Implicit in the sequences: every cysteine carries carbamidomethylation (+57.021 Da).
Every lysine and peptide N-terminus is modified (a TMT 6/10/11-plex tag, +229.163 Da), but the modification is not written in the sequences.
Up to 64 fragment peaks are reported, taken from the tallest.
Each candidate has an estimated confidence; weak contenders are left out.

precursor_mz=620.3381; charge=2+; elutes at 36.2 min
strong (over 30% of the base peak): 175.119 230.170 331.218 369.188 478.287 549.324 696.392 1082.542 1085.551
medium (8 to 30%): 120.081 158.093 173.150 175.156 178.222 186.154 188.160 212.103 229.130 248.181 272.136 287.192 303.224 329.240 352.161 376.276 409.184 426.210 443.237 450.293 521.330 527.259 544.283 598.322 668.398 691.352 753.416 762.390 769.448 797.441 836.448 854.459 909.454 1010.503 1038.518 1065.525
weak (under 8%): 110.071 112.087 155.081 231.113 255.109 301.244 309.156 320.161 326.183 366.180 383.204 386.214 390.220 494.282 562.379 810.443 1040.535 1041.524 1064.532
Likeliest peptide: TFAFTGPNR
Confidence in the match: very strong, 99%
Theoretical neutral mass: 1238.6611 Da; Share of listed intensity explained: 65%; Protein: NADH dehydrogenase [ubiquinone] 1 alpha subcomplex subunit 9, mitochondrial (Ndufa9, Q9DC69); Organism: Mus musculus
Fragment assignments:
- y1 +R, 175.119
- y3 +PN, 386.214
- y4 +G, 443.237
- y5 +T, 544.283
- y6 +F, 691.352
- y7 +A, 762.390
- y8 +F, 909.454
- b1 +T, 331.218
- b2 +F, 478.287
- b3 +A, 549.324
- b4 +F, 696.392
- b5 +T, 797.441
- b6 +G, 854.459
- y1-NH3, 158.093
- y2-NH3, 272.136
- y3-NH3, 369.188
- y4-NH3, 426.210
- y5-NH3, 527.259
- b6-H2O, 836.448
- a1, 303.224
- a2, 450.293
- a3, 521.330
- a4, 668.398
- a5, 769.448
- int. GP, 155.081
- int. PN, 212.103
- int. AFT, 320.161
- int. FAF, 366.180
- imm(R-NH3), 112.087
- imm(F), 120.081
- intact tag, 230.170

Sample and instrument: The sample was obtained from Mus musculus. Sample details: run type: fraction series; material: soleus muscle. The sample was digested using trypsin. The instrument was LTQ Orbitrap Elite, and the fragmentation method was HCD.